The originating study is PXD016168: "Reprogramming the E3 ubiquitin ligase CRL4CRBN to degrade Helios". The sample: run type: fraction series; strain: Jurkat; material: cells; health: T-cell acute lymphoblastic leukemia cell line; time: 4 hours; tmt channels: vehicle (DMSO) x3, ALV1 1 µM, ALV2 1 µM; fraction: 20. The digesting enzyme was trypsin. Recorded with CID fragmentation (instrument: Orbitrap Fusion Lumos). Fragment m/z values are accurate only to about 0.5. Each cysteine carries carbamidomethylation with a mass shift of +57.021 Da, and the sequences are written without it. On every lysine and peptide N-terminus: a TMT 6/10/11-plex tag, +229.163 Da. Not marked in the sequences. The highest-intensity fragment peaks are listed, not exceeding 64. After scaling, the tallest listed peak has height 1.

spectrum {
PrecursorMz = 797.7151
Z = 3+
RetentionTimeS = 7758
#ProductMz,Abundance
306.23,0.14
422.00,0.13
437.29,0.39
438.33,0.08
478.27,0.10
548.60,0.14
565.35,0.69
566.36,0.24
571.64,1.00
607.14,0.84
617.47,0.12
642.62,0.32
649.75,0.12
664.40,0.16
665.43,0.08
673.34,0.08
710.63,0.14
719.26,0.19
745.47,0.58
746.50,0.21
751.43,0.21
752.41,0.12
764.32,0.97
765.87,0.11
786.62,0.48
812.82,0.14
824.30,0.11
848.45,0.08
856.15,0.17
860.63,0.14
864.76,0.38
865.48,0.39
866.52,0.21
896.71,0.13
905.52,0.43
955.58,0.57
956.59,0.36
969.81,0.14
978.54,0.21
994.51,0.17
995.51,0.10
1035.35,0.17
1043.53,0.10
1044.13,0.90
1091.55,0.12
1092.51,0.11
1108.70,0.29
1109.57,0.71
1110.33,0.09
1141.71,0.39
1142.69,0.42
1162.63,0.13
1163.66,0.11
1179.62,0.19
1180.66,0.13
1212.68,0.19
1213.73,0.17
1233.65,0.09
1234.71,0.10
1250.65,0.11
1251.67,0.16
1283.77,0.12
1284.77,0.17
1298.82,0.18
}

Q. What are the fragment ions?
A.
| m/z | ion |
|---|---|
| 306.23 | y2 |
| 437.29 | y3 |
| 438.33 | y3 M+1 |
| 565.35 | y4 |
| 566.36 | y4 M+1 |
| 617.47 | b3 |
| 642.62 | b9++ |
| 664.40 | y5 |
| 665.43 | y5 M+1 |
| 745.47 | b4 |
| 746.50 | b4 M+1 |
| 751.43 | y6 |
| 752.41 | y6 M+1 |
| 764.32 | b11++ |
| 824.30 | y14++ |
| 848.45 | y7-NH3 |
| 864.76 | b13++ |
| 865.48 | y7 |
| 866.52 | y7 M+1 |
| 955.58 | b6 |
| 956.59 | b6 M+1 |
| 994.51 | y8 |
| 995.51 | y8 M+1 |
| 1043.53 | b16++ |
| 1091.55 | y9-NH3 |
| 1108.70 | y9 |
| 1141.71 | b7 |
| 1179.62 | y10 |
| 1180.66 | y10 M+1 |
| 1212.68 | b8 |
| 1213.73 | b8 M+1 |
| 1233.65 | y11-NH3 |
| 1250.65 | y11 |
| 1283.77 | b9 |

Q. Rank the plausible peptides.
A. EEEQPLWAANENSVQMMR (prob. 99%)

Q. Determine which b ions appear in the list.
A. b3, b4, b6, b7, b8, b9, b11, b13 and b16.

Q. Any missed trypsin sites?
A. Zero missed sites.

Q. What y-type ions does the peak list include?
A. y2, y3, y4, y5, y6, y7, y8, y9, y10, y11 and y14.

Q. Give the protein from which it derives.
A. Centrosomal protein of 97 kDa (CEP97, Q8IW35), residues 451 to 468.